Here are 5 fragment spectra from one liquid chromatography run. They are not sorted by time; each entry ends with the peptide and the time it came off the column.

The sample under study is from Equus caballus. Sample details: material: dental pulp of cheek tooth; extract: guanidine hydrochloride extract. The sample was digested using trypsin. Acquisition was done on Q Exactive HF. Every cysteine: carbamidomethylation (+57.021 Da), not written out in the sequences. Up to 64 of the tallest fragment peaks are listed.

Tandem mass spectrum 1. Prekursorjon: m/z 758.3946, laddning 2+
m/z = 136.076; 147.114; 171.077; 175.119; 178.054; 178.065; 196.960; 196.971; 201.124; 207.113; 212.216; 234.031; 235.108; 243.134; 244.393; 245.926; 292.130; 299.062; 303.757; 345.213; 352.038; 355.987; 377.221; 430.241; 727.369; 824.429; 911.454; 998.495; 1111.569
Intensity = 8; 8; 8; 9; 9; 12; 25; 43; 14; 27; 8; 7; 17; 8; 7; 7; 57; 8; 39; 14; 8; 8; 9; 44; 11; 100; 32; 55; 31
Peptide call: SFGLLSSPPAEPASR
Estimated probability: 0.99
Alternatives: none close
Assigned peaks: y1 at 175.119, y4 at 430.241, y7 at 727.369, y8 at 824.429, y9 at 911.454, y10 at 998.495, y11 at 1111.569, b2 at 235.108, b3 at 292.130, a2 at 207.113, internal LS at 201.124
RT: 50.0 min

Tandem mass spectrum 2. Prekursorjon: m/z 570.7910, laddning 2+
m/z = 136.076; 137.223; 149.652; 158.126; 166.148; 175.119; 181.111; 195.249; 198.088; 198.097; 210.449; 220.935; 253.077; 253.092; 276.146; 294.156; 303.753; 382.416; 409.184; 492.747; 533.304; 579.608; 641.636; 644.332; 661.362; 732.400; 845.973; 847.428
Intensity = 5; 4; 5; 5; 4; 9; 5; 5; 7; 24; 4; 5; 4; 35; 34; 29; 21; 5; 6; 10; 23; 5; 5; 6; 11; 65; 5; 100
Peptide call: GVHDAQGTLSR
Estimated probability: 0.99
Alternatives: none close
Assigned peaks: y1 at 175.119, y5 at 533.304, y6 at 661.362, y7 at 732.400, y8 at 847.428, y9^2+ at 492.747, b3 at 294.156, b4 at 409.184, y6-NH3 at 644.332, b3-H2O at 276.146, internal HD at 253.092
RT: 20.1 min

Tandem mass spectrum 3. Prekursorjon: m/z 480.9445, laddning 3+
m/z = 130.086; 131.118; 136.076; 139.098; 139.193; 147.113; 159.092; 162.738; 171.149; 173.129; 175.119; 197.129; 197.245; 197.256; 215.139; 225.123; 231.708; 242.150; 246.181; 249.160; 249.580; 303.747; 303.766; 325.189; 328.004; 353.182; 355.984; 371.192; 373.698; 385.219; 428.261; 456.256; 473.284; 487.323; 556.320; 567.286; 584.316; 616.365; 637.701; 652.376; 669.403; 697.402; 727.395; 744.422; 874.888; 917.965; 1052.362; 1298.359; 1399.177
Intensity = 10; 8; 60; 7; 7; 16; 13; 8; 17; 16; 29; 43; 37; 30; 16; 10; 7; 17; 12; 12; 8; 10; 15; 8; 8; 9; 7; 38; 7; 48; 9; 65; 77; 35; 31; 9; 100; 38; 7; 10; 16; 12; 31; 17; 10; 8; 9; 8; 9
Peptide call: RVEAQLQELQVK
Estimated probability: 0.99
Alternatives: none close
Assigned peaks: y1 at 147.113, y2 at 246.181, y4 at 487.323, y5 at 616.365, y6 at 744.422, b3 at 385.219, b4 at 456.256, b5 at 584.316, b6 at 697.402, y1-NH3 at 130.086, y6-NH3 at 727.395, b5-NH3 at 567.286, a4 at 428.261, a5 at 556.320, a6 at 669.403, internal LQE-H2O at 353.182, internal LQE at 371.192
RT: 35.9 min

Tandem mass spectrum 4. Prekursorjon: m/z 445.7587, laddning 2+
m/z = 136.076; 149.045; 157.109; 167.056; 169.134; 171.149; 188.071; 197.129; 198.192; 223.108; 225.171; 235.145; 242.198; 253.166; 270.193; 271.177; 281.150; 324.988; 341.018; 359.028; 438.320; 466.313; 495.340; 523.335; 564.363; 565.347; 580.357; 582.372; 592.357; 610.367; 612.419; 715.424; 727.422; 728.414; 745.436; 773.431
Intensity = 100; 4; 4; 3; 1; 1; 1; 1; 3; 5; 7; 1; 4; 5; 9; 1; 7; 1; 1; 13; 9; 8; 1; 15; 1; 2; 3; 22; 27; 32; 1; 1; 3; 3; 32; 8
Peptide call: RLPVGSYV
Estimated probability: 0.99
Alternatives: none close
Assigned peaks: y2 at 281.150, b2 at 270.193, b4 at 466.313, b5 at 523.335, b6 at 610.367, b7 at 773.431, b2-NH3 at 253.166, b6-H2O at 592.357, a2 at 242.198, a4 at 438.320, a5 at 495.340, a6 at 582.372, a7 at 745.436, internal PV-CO at 169.134, internal PV at 197.129, Y immonium at 136.076
RT: 39.7 min

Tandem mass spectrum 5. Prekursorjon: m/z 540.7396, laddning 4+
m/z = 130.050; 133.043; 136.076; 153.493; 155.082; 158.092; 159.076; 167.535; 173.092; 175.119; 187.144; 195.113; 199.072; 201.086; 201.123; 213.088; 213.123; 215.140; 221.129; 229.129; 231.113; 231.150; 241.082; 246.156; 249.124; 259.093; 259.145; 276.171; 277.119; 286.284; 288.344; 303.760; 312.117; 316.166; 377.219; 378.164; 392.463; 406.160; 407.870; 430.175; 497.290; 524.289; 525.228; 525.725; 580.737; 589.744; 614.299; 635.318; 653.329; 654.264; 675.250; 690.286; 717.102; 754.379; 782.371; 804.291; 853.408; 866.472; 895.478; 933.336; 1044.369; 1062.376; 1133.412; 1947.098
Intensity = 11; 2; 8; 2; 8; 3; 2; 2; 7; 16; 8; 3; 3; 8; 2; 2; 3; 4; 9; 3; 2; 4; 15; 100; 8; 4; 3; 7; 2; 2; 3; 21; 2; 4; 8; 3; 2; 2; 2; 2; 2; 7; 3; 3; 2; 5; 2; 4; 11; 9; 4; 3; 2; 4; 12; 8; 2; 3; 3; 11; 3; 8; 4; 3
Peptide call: KFTFEEAEEECENRDAR
Estimated probability: 0.99
Alternatives: none close
Assigned peaks: y1 at 175.119, y2 at 246.156, y4^2+ at 259.145, y5^2+ at 316.166, y8^2+ at 525.228, y9^2+ at 589.744, y10^2+ at 654.264, b2 at 276.171, b3 at 377.219, b4 at 524.289, b5 at 653.329, b6 at 782.371, b7 at 853.408, y1-NH3 at 158.092, y2-NH3 at 229.129, y5-NH3 at 614.299, y9-H2O^2+ at 580.737, b5-H2O at 635.318, a6 at 754.379, internal EA-CO at 173.092, internal EA at 201.086, internal FT-CO at 221.129, internal FT-H2O at 231.113, internal EE-H2O at 241.082, internal FT at 249.124, internal EE at 259.093, internal FE at 277.119, internal TFE at 378.164, internal FEE at 406.160, C(cam) immonium at 133.043, y8^2+ 13C at 525.725
RT: 36.7 min